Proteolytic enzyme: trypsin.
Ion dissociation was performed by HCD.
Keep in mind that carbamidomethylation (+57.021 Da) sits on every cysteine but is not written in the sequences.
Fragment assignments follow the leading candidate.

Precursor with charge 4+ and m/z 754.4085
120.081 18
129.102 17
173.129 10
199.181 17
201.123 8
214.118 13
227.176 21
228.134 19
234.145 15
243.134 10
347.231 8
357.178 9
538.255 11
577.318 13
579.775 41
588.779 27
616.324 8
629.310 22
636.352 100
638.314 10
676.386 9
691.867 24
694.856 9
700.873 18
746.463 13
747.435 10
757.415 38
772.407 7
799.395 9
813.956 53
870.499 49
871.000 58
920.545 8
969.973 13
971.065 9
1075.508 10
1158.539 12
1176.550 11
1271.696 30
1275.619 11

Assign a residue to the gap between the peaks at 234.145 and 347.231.
They sit 113.086 apart, and that matches leucine or isoleucine (L/I) (residue mass 113.084).

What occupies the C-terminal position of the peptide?
Lysine, i.e. K.

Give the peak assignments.
234.145 → y2 +SK
347.231 → y3 +L
577.318 → y5 +TE
676.386 → y6 +V
1271.696 → y12
636.352 → y12++
700.873 → y13++ +E
757.415 → y14++ +L
813.956 → y15++ +L
870.499 → y16++ +L
228.134 → b2 +LN
357.178 → b3 +E
799.395 → b7
1075.508 → b9 +FE
538.255 → b9++
1176.550 → b10 +T
588.779 → b10++
1275.619 → b11 +V
638.314 → b11++
694.856 → b12++ +L
129.102 → y1-H2O
691.867 → y13-H2O++
1158.539 → b10-H2O
579.775 → b10-H2O++
629.310 → b11-H2O++
173.129 → internal TV-CO
199.181 → internal LL-CO
201.123 → internal TV
227.176 → internal LL
243.134 → internal LE
120.081 → imm F
871.000 → y16++ iso1

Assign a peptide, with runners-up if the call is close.
1. LNEAKQDFETVLLLEPGNKQAVTELSK, probability 0.99